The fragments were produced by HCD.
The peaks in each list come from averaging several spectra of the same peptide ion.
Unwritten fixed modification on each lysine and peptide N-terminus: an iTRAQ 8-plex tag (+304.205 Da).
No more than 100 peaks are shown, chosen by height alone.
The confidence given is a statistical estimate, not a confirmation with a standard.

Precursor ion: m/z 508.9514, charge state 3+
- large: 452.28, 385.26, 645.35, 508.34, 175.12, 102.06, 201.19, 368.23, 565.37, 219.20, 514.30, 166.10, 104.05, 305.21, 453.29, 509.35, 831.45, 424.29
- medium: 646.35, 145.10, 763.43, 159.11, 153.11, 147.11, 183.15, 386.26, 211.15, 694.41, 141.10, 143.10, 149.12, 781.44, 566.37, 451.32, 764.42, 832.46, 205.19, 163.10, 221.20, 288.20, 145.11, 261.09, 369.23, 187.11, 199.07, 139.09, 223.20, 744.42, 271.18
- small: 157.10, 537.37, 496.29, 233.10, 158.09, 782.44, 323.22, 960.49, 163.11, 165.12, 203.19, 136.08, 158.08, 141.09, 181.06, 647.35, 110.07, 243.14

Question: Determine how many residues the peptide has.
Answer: Residues: 10.

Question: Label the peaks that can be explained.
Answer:
- y1, 175.12
- y2, 288.20
- y3, 385.26
- y4, 514.30
- y5, 645.35
- y6, 744.42
- y7, 831.45
- y8, 960.49
- b1, 452.28
- b2, 565.37
- b3, 694.41
- b4, 781.44
- y1-NH3, 158.09
- y2-NH3, 271.18
- y3-NH3, 368.23
- y4-H2O, 496.29
- b4-H2O, 763.43
- a1, 424.29
- a2, 537.37
- SV-CO internal, 159.11
- PL-CO internal, 183.15
- SV internal, 187.11
- PL internal, 211.15
- ME-CO internal, 233.10
- IE internal, 243.14
- ME internal, 261.09
- imm E, 102.06
- imm M, 104.05
- whole tag, 305.21
- y3-NH3 M+1, 369.23
- y3 M+1, 386.26
- b1 M+1, 453.29
- b2 M+1, 566.37
- y5 M+1, 646.35
- y5 M+2, 647.35
- b4-H2O M+1, 764.42
- b4 M+1, 782.44
- y7 M+1, 832.46

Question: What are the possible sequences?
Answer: {"FIESVMEPLR": "99%"}

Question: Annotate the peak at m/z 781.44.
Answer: The ion b4 gives the peak at m/z 781.44; it corresponds to the first 4 residues (FIES), charge 1+.